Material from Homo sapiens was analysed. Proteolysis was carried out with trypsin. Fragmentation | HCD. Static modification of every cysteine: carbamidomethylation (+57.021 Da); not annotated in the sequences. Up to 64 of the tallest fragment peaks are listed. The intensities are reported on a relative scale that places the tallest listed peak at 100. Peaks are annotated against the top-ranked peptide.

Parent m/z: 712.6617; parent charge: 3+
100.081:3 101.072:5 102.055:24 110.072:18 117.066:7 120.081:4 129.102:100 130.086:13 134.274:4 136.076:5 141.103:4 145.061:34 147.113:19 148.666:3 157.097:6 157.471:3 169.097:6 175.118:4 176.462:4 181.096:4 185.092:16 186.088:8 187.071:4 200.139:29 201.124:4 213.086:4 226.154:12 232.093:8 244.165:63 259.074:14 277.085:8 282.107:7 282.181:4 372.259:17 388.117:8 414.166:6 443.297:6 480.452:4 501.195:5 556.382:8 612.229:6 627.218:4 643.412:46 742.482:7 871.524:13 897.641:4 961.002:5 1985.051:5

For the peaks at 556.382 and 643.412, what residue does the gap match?
A residue mass of 87.032, that of serine (S), matches the observed gap of 87.030.

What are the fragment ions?
129.102 y(1)-H2O+ | 244.165 y(2)+ | 643.412 y(6)+ | 145.061 b(2)+ | 200.139 int AK | 102.055 imm. E | 147.113 y(1)+ | 372.259 y(3)+ | 185.092 int SP | 259.074 int EM(+15.99)-H2O | 130.086 y(1)-NH3+ | 871.524 y(8)+ | 226.154 y(2)-H2O+ | 277.085 int EM(+15.99) | 556.382 y(5)+ | 232.093 b(3)+ | 117.066 a(2)+ | 742.482 y(7)+ | 443.297 y(4)+ | 157.097 int SP-CO | 501.195 int PSDNS | 201.124 int SL

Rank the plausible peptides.
SGSPSDNSGAEEM(+15.99)EVSLAKPK [high]

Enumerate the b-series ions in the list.
b2 and b3.